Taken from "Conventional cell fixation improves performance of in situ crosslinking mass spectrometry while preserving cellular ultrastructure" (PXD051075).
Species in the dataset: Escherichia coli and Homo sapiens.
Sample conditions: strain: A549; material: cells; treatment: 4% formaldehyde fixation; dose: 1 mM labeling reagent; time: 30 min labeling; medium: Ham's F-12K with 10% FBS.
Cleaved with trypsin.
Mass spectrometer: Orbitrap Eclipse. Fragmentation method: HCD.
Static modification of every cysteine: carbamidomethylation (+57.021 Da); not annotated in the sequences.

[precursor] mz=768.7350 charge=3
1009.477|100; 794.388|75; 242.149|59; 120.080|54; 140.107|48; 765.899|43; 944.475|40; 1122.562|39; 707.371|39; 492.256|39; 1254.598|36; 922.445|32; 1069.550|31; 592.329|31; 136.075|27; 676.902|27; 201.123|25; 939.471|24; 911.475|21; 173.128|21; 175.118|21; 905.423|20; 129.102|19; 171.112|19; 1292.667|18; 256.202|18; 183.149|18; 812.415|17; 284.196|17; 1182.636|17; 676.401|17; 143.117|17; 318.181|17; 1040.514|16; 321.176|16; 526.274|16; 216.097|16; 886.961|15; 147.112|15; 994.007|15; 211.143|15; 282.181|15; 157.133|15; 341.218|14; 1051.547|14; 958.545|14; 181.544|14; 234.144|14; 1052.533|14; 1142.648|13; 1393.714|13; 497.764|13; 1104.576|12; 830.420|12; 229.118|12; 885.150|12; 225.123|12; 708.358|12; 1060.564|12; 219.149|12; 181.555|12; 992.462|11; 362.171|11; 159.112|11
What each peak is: y1 147.112, y2 234.144, y3 321.176, y5 592.329, y7 794.388, y8 922.445, y9 1009.477, y10 1122.562, y12 1292.667, y13 1393.714, b2 242.149, b3 341.218, b7 812.415, b8 911.475, b10 1069.550, b11 1182.636, y1-H2O 129.102, y8-NH3 905.423, b2-NH3 225.123, b10-H2O 1051.547, b10-NH3 1052.533, int GL-CO 143.117, int GL 171.112, int VT-CO 173.128, int VT 201.123, int SQ 216.097, int VE 229.118, int GLL 284.196
Peptide candidates: {"LQVELDNVTGLLSQSDSK(prop)SSK": 0.90}
Molecular formula: C97H166N26O38; Theoretical neutral mass: 2303.1856 Da; Matched intensity: 49%; Backbone bonds with an ion: 14 of 20; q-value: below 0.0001; Observed mass: 2303.183 Da